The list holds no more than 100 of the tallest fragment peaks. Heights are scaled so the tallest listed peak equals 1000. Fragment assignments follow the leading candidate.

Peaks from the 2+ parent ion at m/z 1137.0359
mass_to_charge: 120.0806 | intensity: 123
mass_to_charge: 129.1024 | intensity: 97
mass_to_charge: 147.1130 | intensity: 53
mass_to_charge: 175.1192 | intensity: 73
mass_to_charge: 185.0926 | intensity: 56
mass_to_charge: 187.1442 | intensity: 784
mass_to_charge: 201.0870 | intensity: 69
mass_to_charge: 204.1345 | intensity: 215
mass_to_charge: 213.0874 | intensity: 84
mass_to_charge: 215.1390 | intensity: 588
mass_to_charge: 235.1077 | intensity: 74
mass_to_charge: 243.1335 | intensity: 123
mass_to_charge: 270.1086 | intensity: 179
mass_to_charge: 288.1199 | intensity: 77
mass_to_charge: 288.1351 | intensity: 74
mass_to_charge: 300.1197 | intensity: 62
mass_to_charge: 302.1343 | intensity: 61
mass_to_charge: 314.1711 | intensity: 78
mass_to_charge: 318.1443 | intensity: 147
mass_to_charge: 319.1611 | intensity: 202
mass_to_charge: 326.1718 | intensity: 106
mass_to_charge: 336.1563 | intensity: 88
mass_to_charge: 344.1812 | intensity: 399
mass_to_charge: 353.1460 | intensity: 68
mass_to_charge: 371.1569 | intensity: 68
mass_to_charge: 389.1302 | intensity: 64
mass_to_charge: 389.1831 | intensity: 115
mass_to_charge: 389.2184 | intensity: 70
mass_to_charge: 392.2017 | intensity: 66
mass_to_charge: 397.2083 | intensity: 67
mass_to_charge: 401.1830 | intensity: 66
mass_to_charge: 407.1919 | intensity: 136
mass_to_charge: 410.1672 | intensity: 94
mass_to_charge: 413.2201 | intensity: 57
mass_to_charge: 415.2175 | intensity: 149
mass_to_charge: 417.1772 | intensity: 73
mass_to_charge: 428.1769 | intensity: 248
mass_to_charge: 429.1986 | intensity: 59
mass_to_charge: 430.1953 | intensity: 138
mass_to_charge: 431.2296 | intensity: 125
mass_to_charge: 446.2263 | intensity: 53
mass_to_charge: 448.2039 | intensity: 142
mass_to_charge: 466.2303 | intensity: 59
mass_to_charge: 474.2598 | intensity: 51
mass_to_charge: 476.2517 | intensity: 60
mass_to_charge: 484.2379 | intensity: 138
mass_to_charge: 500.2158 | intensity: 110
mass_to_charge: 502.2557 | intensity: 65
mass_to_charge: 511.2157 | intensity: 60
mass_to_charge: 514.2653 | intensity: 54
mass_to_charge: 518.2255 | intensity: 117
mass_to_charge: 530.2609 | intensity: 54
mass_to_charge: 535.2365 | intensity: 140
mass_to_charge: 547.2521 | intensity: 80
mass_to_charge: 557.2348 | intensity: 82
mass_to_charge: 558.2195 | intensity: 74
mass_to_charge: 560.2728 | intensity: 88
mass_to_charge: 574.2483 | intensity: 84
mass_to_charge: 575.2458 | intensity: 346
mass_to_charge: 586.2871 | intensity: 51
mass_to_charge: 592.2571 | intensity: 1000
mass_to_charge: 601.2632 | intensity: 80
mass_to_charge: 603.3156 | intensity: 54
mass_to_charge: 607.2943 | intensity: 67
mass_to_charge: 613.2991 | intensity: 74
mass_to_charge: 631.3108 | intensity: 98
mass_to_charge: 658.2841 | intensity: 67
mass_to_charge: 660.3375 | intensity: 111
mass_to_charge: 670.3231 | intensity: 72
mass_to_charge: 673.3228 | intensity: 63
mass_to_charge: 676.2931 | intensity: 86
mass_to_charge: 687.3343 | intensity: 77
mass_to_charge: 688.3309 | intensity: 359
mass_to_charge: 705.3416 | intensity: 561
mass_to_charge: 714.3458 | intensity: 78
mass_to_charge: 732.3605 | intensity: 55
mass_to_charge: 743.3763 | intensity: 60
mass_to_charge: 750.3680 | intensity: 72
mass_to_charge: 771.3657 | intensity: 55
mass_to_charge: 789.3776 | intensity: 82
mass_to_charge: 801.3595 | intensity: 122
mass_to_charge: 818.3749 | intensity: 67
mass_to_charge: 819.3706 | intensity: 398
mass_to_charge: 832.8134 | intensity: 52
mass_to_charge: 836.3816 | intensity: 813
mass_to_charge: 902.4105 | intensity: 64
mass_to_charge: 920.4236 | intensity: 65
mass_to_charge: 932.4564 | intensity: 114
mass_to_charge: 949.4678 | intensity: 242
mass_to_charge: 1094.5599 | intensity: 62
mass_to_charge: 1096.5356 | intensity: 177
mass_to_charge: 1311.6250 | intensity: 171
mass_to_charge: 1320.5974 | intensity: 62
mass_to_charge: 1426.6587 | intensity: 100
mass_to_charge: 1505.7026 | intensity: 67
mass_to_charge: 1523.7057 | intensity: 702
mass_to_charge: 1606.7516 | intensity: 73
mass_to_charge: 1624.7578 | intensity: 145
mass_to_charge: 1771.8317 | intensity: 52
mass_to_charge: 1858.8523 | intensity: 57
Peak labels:
120.0806 imm(F)
129.1024 y1-18
147.1130 y1
185.0926 int(PD-28)
187.1442 a2
201.0870 int(EA)
204.1345 y2
213.0874 int(PD)
215.1390 b2
235.1077 int(SF)
243.1335 int(LE)
270.1086 int(EAS-18)
288.1199 int(EAS)
300.1197 int(PDS)
302.1343 y3-17
314.1711 int(LEA)
318.1443 int(SFT-18)
319.1611 y3
326.1718 b3-18
336.1563 int(SFT)
344.1812 b3
389.1302 int(GSED)
389.1831 int(MIGS)
389.2184 int(QFI)
392.2017 int(FIM)
397.2083 b4-18
407.1919 int(ASFT)
415.2175 b4
428.1769 int(PDSQ)
430.1953 y4-18
448.2039 y4
474.2598 a5
476.2517 int(SQFI)
484.2379 b5-18
502.2557 b5
535.2365 y5
574.2483 y6-18
575.2458 int(PDSQF)
592.2571 y6
631.3108 b6-18
687.3343 y7-18
688.3309 int(PDSQFI)
705.3416 y7
732.3605 b7-18
750.3680 b7
818.3749 y8-18
836.3816 y8
949.4678 y9
1096.5356 y10
1311.6250 y12
1426.6587 y13
1505.7026 y14-18
1523.7057 y14
1606.7516 y15-18
1624.7578 y15
1771.8317 y16
1858.8523 y17
Possible peptides: {"TLEASFTPDSQFIMIGSEDGK": "99%"}
Calculated mass: 2272.0569 Da
Intensity explained: 75%
Bonds covered: 18 of 20
Protein: WD repeat-containing protein 82 (WDR82, Q6UXN9)
Protein positions: 242-262
Organism: Homo sapiens
Residues the ladder does not order: T1-L2, S10-Q11

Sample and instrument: Organism(s): Homo sapiens. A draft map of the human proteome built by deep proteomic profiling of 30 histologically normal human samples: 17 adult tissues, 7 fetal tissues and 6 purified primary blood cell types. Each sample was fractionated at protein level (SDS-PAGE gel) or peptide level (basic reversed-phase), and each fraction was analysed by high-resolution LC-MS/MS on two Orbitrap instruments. Recorded for this sample: clinical group: histologically normal; time: adult; material: CD4+ T cells; extract: basic reversed-phase peptide fractionation; method: basic reversed-phase fractionation, LTQ Orbitrap Elite; fraction: 11. Fragmentation type: HCD.